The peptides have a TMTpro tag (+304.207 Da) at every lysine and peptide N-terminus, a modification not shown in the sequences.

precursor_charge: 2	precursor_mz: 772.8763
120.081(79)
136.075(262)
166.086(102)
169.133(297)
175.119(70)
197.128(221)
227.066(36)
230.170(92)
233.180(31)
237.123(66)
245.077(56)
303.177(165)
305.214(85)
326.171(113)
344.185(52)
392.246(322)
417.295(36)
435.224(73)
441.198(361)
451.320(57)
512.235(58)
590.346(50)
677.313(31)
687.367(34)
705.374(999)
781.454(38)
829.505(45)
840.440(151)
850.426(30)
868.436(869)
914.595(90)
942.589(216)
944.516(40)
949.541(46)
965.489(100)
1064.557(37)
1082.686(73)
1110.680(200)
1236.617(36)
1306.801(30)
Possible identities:
1) SPTDYPVEDAF [0.99]
Modifications: only the fixed ones; Molecular formula: C64[13C]7H102N12[15N]2O24; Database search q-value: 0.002; Protein match: Retinoic acid-induced protein 3 (Gprc5a, Q8BHL4); Precursor neutral mass: 1543.738 Da; Peptide ends: one end was not made by the enzyme
Peak annotations: 705.374 b_4 | 868.436 b_5 | 441.198 internal-PVED | 392.246 b_1 | 169.133 internal-PV-CO | 136.075 imm Y | 197.128 internal-PV | 840.440 a_5 | 326.171 internal-PVE | 166.086 y_1 | 965.489 b_6 | 305.214 whole tag | 120.081 imm F | 237.123 y_2 | 512.235 internal-PVEDA | 245.077 internal-ED | 590.346 b_3 | 1064.557 b_7 | 227.066 internal-ED-H2O | 687.367 b_4-H2O | 677.313 y_6 | 850.426 b_5-H2O

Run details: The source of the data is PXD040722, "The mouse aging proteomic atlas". The sample was sourced from Mus musculus. Conditions of this sample: strain: C57BL/6J; genotype: wild type; mixed in run: ages 6, 15, 24 and 30 months. Protease: trypsin. The experiment used Orbitrap Fusion Lumos as its mass spectrometer.